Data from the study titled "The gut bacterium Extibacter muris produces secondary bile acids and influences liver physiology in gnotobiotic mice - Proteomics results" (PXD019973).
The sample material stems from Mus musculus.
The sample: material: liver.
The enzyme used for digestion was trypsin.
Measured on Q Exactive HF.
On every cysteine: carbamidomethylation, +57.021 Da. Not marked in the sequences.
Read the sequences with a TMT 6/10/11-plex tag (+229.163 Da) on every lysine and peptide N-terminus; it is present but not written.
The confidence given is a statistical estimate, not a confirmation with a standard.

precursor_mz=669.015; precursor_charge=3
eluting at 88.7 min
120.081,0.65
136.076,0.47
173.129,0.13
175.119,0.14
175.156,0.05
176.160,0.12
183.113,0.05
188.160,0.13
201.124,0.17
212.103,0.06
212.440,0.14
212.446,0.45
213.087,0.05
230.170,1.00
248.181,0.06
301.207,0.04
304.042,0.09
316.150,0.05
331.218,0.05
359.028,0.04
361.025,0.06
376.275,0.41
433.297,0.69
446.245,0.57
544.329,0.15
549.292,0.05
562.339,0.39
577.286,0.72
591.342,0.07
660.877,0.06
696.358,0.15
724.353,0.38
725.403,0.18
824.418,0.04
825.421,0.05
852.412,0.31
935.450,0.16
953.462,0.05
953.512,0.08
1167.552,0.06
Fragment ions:
120.081: imm(F)
136.076: imm(Y)
173.129: TV-CO internal
183.113: TV-H2O internal
201.124: TV internal
230.170: cleaved tag
316.150: TVD internal
331.218: b1
376.275: y1
433.297: y2
446.245: b2
544.329: y3-H2O
549.292: a3
562.339: y3
577.286: b3
696.358: a4
724.353: b4
725.403: y4
824.418: a5
852.412: b5
935.450: b6-H2O
953.462: b6
953.512: y6
1167.552: b8
Possible identities:
1) TDMFQTVDLYEGK | near certain, 99%
PTMs: only the fixed ones | Formula: C84[13C]8H143N17[15N]2O28S | Matched intensity: 81% | Cleavages seen: 12 of 12 | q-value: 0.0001 | Protein: Transgelin (Tagln, P37804) | Species: Mus musculus | Order not shown by the fragments: none